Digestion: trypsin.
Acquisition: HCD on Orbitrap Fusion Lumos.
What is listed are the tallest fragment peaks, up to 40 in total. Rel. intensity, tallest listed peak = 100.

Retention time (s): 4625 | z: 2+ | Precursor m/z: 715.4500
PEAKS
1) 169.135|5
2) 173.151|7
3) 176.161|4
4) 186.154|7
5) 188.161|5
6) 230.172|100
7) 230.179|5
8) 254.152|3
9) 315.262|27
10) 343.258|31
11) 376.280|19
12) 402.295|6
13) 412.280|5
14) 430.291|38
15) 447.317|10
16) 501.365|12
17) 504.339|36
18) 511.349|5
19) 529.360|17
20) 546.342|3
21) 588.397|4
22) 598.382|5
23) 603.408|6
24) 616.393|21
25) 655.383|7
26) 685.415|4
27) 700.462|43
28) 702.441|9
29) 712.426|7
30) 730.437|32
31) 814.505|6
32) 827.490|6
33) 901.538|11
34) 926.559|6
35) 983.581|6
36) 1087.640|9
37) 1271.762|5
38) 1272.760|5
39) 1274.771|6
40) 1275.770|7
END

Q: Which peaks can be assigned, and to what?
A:
230.172	whole tag
254.152	internal-PVG
315.262	a(1)
343.258	b(1)
376.280	y(1)
402.295	a(2)
412.280	b(2)-H2O
430.291	b(2)
447.317	y(2)
501.365	a(3)
504.339	y(3)
511.349	b(3)-H2O
529.360	b(3)
588.397	a(4)
598.382	b(4)-H2O
603.408	y(4)
616.393	b(4)
700.462	y(5)
702.441	a(5)
712.426	b(5)-H2O
730.437	b(5)
814.505	y(6)
827.490	b(6)
901.538	y(7)
926.559	b(7)
983.581	b(8)
1087.640	y(9)

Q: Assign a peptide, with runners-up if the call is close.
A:
- (tmt)-ISVSNPVGAK(tmt), probability 0.99